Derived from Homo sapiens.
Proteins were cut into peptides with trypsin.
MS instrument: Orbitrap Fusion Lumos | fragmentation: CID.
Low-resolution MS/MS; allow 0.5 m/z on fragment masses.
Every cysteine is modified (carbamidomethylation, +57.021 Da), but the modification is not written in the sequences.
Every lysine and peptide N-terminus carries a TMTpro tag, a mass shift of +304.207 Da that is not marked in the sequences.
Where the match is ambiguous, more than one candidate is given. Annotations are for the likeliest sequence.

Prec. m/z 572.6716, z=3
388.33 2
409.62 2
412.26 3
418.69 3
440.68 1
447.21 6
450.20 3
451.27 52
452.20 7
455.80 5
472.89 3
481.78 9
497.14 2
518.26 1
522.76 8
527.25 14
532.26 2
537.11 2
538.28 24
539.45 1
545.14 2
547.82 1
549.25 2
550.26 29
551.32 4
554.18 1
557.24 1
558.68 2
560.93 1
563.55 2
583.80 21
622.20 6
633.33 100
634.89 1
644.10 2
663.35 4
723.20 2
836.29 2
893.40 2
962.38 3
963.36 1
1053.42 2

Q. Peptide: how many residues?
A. It contains 10 residues.

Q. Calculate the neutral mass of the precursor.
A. Evaluating 3 × (m/z − 1.00728) gives 1714.993 Da.

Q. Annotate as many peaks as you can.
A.
mz,ion
451.27,y1 +K
550.26,y2 +V
663.35,y3 +L
412.26,y4^2 +C
622.20,b3 +SMV
836.29,b5 +TL
418.69,b5^2
893.40,b6 +G
447.21,b6^2
1053.42,b7 +C
527.25,b7^2
583.80,b8^2 +L
633.33,b9^2 +V
532.26,y2-18
409.62,b5-18^2
452.20,y1+i
551.32,y2+i

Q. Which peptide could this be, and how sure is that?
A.
1. SMVTLGCLVK: confident

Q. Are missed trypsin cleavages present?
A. Zero.

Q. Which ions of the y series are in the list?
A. y1, y2, y3 and y4.

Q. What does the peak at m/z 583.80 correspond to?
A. The peak at m/z 583.80 is b8^2: the first 8 residues (SMVTLGCL), charge 2+.

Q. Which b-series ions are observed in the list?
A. b3, b5, b6, b7, b8 and b9.